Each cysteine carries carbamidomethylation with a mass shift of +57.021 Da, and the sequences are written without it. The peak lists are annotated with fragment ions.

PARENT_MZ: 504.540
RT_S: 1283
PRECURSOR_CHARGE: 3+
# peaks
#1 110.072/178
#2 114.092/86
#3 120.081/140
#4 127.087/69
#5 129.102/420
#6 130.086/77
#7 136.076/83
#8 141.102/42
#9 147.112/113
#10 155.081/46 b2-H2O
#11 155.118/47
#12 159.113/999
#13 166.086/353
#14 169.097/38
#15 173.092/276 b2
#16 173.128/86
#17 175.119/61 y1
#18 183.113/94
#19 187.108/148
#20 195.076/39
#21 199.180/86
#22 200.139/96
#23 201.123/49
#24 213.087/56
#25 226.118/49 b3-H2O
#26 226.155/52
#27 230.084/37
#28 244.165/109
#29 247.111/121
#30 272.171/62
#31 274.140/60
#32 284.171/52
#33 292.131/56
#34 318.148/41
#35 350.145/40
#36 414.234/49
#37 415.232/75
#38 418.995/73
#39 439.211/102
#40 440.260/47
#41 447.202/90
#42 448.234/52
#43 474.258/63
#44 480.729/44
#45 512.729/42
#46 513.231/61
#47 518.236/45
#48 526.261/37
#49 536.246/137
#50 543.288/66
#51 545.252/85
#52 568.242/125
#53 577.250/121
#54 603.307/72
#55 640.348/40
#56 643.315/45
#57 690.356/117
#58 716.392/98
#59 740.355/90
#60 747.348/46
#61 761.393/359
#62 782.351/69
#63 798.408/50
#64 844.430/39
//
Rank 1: TAASWEEETDGCR (confidence 60%)
Neutral mass: 1510.598 Da

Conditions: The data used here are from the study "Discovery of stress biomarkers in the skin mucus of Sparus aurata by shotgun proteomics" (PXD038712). The sample comes from Sparus aurata. Sample conditions: material: skin mucus; treatment: hypoxia. The peptides result from digestion with trypsin. Spectra from Q Exactive.